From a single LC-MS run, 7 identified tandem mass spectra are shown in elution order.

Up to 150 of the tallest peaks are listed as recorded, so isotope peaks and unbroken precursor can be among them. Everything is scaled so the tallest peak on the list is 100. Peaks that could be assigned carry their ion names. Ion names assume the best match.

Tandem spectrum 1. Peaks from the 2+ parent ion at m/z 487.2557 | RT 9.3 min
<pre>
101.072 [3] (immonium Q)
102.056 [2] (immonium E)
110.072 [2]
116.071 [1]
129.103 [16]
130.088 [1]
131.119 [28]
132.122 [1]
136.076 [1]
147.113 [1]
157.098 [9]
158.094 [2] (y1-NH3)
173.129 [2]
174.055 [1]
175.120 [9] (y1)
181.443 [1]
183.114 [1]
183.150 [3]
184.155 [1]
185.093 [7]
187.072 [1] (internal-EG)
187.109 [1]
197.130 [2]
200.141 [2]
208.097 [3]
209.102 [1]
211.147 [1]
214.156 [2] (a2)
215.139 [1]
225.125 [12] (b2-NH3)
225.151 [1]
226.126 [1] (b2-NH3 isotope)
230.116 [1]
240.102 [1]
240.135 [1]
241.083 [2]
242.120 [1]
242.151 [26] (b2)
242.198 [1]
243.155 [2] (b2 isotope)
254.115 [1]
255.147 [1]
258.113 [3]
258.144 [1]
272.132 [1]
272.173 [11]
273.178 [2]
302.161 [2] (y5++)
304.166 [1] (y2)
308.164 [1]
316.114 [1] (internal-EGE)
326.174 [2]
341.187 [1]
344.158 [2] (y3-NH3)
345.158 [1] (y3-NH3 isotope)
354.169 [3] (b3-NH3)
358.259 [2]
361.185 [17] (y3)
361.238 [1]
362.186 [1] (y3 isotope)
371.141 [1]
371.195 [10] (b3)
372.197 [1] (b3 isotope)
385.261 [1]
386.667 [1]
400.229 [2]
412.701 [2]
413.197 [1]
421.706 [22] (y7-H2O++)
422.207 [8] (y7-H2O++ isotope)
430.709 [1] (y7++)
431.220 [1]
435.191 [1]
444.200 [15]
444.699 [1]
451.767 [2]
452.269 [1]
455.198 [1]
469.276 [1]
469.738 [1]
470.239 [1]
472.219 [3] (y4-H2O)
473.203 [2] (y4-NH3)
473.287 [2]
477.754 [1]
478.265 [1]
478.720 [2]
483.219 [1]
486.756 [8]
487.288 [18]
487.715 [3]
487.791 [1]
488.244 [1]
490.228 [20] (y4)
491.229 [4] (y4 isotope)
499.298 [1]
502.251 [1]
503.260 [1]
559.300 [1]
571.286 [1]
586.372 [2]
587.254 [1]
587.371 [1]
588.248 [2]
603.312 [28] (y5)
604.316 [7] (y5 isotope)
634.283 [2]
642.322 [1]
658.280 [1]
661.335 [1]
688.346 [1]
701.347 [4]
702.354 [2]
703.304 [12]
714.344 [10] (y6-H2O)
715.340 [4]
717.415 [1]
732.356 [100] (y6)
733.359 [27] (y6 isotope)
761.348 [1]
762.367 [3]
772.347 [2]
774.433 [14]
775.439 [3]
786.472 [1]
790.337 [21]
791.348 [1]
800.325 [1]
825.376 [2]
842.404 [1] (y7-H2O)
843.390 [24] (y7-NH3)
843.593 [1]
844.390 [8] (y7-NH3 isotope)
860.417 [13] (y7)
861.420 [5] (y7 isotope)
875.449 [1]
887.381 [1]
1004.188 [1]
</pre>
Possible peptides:
1. LQEIEGER | firm

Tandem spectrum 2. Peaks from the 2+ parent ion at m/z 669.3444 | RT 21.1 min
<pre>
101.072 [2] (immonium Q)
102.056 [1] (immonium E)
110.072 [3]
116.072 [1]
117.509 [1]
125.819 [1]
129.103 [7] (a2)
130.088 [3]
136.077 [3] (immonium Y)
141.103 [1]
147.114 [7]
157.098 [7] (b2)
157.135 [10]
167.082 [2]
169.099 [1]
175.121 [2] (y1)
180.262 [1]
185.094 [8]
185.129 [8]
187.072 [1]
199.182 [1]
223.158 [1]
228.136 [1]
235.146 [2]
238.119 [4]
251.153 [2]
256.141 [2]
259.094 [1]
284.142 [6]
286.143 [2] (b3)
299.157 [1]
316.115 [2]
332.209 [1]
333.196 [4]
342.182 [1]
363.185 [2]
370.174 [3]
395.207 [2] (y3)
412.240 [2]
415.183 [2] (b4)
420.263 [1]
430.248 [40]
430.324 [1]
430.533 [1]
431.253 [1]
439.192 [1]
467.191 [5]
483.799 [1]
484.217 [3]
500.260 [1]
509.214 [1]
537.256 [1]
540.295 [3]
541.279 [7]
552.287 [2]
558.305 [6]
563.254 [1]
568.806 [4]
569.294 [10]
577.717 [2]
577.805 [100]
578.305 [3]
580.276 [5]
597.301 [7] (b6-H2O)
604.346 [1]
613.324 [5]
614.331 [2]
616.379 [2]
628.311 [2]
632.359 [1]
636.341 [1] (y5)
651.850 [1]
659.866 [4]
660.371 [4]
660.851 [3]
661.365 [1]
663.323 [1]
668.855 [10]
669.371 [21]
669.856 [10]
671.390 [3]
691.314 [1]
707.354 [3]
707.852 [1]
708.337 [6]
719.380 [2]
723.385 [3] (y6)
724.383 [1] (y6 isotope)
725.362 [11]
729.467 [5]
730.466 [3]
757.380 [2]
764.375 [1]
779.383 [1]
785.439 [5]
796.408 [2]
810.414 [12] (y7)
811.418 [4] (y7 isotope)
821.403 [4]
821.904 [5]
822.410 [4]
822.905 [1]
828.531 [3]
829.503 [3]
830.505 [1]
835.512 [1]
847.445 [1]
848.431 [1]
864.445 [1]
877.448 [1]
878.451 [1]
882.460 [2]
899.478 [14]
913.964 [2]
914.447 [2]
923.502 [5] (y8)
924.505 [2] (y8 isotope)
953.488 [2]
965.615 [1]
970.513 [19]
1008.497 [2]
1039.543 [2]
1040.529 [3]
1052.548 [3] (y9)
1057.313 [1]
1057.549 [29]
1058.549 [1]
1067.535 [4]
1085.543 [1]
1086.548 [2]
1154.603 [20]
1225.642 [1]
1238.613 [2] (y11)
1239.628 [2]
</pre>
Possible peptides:
1. VGEEISSQLGYR | good
Looks chimeric with: LAPSANNIQPWK (2+, m/z 669.87): 147.11: y1 | 185.13: b2 | 333.20: y2 | 430.25: y3 | 558.31: y4 | 671.39: y5 | 785.44: y6 | 899.48: y7 | 970.51: y8 | 1057.55: y9 | 1154.60: y10 | 1225.64: y11

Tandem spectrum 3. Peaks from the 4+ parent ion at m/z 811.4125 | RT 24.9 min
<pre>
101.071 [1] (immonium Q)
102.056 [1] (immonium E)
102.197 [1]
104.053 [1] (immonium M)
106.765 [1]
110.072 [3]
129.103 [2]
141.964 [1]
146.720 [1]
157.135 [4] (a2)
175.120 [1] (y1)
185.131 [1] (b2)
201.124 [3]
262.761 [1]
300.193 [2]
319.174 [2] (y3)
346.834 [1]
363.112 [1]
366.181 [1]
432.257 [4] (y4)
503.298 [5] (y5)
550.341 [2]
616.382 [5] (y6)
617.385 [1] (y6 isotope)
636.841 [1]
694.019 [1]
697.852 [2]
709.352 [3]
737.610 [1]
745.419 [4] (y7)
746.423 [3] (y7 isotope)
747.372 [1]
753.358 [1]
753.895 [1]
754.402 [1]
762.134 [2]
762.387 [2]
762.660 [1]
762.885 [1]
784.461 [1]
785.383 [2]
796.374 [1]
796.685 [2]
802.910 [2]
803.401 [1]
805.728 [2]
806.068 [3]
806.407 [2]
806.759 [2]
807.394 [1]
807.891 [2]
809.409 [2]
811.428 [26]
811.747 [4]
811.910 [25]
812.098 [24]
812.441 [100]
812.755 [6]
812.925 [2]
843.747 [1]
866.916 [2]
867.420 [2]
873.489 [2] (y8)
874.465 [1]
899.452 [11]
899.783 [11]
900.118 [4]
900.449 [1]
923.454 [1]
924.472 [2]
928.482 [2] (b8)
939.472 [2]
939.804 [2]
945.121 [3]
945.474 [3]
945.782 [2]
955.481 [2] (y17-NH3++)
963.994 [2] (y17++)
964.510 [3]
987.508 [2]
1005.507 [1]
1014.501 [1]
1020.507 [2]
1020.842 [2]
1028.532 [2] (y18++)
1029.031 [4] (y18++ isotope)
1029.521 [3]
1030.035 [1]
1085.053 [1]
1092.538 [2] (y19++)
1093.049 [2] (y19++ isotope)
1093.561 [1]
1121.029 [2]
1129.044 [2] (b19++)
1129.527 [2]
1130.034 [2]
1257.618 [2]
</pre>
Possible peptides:
1. ALTEKQQEMQEEGNQRELNLQELAISGR | good

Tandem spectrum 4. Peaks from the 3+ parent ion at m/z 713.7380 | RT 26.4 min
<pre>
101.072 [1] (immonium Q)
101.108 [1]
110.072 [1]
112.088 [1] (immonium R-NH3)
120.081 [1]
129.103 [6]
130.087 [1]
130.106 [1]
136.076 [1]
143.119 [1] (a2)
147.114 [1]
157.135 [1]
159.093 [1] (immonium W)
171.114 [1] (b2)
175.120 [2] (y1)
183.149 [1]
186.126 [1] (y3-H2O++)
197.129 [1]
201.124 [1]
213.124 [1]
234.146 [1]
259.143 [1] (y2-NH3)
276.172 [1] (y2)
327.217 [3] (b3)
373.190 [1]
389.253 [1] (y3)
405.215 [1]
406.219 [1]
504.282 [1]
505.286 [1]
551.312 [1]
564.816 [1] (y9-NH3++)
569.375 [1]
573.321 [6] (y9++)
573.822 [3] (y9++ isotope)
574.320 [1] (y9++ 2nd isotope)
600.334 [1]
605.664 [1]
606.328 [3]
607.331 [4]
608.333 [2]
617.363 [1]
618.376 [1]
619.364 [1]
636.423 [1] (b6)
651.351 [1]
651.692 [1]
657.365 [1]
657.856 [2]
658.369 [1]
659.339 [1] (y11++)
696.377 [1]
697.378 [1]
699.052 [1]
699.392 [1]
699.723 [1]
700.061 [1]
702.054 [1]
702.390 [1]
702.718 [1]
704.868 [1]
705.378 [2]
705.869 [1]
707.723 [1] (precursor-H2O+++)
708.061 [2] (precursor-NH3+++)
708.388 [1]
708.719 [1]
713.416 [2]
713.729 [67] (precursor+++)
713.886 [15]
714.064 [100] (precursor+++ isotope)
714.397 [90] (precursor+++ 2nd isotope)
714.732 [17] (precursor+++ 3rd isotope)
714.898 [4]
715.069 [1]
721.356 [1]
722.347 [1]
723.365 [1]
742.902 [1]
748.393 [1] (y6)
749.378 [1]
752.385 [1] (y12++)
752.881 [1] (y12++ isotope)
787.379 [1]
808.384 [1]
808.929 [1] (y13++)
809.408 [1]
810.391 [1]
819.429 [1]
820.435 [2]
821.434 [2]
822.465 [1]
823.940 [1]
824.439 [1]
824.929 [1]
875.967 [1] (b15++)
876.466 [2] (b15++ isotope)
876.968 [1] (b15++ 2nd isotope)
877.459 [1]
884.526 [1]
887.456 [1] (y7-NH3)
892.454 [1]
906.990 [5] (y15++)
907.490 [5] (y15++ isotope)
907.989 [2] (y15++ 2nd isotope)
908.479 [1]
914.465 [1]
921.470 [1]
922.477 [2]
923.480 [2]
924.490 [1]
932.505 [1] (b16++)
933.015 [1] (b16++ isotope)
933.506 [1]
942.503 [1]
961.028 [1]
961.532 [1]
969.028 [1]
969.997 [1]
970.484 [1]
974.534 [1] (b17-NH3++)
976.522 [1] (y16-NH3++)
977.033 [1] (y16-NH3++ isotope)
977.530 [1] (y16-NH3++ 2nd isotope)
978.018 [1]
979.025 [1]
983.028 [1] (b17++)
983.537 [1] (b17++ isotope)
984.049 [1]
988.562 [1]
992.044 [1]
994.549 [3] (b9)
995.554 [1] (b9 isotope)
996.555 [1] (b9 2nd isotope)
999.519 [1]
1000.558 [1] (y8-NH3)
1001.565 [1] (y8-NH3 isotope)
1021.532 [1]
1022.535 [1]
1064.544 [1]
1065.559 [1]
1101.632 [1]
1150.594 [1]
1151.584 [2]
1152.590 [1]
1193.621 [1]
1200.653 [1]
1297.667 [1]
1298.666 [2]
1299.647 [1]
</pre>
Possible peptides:
1. GIRPVLWGDQLRETELTR | good
Looks chimeric with: KFEVLSDPFQSK (2+, m/z 712.88): 147.11: y1 | 234.15: y2 | 405.22: b3 | 504.28: b4 | 606.33: y5 | 721.36: y6 | 808.38: y7 | 819.43: b7 | 921.47: y8

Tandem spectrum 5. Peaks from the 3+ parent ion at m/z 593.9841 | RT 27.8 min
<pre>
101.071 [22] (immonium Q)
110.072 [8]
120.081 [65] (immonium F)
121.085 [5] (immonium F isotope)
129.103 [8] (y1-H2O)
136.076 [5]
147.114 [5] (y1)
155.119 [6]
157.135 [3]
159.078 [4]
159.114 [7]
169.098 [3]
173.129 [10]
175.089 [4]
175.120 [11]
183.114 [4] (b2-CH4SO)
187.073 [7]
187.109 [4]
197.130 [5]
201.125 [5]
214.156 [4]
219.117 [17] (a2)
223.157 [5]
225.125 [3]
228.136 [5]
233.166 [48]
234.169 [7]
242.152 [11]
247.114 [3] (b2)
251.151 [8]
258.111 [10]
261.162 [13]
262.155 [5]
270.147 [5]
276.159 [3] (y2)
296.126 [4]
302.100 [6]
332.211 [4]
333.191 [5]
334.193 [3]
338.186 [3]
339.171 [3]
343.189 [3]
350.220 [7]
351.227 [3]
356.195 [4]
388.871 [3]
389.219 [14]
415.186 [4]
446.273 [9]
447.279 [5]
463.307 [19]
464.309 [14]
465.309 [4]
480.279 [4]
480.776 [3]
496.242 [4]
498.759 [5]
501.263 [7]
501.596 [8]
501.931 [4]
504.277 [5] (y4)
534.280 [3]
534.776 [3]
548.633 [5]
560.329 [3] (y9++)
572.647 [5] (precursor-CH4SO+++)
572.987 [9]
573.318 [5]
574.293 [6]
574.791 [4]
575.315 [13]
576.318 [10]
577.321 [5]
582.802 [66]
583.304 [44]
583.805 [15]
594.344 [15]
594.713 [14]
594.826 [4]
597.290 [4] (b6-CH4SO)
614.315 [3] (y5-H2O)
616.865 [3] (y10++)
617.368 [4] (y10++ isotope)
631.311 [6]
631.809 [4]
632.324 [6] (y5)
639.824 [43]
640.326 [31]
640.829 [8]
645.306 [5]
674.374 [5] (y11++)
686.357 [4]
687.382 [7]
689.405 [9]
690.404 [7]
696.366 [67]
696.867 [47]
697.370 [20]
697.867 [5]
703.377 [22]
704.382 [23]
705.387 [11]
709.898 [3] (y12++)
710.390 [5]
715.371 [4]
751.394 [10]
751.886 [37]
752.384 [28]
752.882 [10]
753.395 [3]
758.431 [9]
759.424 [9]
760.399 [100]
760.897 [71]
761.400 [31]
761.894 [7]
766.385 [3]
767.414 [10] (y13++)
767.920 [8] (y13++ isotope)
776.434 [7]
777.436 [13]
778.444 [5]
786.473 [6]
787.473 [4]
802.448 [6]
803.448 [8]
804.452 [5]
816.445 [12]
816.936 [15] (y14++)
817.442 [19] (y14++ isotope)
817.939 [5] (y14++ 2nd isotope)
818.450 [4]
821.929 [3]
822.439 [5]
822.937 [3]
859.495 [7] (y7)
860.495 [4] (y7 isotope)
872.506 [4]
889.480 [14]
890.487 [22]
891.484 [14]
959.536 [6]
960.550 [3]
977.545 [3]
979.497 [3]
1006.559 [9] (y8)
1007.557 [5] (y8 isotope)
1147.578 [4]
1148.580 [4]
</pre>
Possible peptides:
1. M[+15.9949]VDADILFVKQVEEK | good
Looks chimeric with: HIVIPESISVQELASR (3+, m/z 593.34): 175.12: y1 | 251.15: b2 | 333.19: y3 | 350.22: b3 | 446.27: y4 | 463.31: b4 | 575.32: y5 | 689.41: b6 | 703.38: y6 | 776.43: b7 | 802.45: y7 | 889.48: y8

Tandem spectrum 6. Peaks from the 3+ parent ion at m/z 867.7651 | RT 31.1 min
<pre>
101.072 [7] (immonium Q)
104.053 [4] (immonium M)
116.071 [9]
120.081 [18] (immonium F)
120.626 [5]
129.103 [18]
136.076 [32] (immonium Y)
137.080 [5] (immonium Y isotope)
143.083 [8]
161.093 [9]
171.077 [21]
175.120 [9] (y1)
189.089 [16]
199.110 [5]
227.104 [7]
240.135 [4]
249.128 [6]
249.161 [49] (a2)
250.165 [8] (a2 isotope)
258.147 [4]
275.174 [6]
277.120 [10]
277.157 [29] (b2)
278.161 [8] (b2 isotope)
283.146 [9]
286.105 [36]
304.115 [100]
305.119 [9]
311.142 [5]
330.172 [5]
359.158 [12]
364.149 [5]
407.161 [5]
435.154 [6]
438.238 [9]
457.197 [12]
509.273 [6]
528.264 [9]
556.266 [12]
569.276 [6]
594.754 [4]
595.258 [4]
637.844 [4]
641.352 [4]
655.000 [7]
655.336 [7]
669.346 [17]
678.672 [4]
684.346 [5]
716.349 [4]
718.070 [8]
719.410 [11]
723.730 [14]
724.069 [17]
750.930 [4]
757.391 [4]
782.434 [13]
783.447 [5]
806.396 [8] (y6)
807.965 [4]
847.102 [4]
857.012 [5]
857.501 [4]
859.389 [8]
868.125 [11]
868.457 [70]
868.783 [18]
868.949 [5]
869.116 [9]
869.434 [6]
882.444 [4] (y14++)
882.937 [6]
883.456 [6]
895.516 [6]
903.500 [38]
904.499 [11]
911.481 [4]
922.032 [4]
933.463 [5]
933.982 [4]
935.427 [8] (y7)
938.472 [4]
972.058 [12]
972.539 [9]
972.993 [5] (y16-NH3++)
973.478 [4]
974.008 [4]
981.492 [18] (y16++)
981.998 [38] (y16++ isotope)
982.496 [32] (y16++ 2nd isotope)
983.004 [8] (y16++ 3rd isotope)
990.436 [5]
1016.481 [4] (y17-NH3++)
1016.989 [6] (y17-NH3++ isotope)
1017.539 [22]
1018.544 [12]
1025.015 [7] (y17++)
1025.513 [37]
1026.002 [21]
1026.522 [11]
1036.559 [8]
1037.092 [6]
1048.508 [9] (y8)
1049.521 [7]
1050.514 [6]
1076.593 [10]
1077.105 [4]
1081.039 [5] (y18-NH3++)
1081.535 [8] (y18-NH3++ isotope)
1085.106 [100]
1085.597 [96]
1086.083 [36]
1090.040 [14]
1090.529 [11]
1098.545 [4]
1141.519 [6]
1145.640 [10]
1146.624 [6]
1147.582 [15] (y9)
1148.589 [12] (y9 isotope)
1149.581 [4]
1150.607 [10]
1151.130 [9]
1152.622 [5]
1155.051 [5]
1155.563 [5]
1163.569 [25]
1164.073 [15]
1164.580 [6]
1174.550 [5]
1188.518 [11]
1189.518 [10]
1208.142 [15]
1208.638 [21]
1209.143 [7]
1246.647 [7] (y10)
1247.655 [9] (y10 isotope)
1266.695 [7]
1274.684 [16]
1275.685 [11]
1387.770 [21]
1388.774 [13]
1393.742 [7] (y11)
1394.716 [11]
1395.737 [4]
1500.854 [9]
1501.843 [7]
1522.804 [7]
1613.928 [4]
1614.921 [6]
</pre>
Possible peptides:
1. LYFESPTNQQFVVLENKEMER | firm
Looks chimeric with: STDMPETEVLIIEKNPSPLAYGAK (3+, m/z 868.45): 189.09: b2 | 275.17: y3 | 304.12: b3 | 435.15: b4 | 438.24: y4 | 509.27: y5 | 719.41: y7 | 903.50: y9 | 1017.54: y10 | 1145.64: y11 | 1274.68: y12 | 1387.77: y13 | 1500.85: y14 | 1613.93: y15

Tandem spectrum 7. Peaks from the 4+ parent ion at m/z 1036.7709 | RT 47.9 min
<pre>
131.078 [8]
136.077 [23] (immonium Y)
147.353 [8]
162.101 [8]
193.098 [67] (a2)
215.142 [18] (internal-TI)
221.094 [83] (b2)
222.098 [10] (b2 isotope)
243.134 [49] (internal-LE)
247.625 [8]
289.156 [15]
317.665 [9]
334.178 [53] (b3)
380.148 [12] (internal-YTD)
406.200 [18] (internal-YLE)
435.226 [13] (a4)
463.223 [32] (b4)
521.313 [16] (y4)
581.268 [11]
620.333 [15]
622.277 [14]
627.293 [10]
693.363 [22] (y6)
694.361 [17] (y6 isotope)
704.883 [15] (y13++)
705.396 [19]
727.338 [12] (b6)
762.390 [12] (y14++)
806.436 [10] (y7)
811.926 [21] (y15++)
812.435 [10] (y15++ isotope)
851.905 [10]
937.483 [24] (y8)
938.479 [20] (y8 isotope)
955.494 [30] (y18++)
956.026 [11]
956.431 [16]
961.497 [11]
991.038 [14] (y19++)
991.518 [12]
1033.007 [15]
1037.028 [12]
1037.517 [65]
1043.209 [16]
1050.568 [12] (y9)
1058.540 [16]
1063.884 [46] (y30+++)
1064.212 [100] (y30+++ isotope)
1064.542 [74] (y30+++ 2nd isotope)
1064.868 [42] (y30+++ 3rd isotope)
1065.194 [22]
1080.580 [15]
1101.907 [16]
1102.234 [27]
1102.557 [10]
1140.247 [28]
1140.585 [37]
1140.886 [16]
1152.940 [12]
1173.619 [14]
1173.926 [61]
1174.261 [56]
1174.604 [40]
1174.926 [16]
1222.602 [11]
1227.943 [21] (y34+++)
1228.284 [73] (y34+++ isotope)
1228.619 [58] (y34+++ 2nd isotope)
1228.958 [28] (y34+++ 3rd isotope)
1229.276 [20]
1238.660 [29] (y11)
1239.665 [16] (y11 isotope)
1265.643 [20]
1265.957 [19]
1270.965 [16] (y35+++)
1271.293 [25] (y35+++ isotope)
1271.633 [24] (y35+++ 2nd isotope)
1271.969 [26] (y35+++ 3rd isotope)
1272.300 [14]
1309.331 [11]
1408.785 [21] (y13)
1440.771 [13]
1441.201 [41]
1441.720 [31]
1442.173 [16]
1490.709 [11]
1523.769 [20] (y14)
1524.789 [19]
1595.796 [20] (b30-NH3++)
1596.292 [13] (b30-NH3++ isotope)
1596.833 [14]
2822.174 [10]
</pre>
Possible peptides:
1. GYLEYTDLPLVSHDFNGNQASSIVDGLSTIMLGDKM[+15.9949]VK | good

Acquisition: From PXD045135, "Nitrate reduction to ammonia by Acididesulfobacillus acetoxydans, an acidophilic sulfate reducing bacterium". In terms of species, the sample is from Acididesulfobacillus acetoxydans. Sample conditions: strain: DSM 29876; material: cells; medium: anoxic basal medium with glycerol and yeast extract; time: mid-exponential phase; treatment: nitrate as electron acceptor (20 mM nitrate). Proteolysis was carried out with trypsin. MS2 spectra: HCD, acquired on Orbitrap Exploris 480.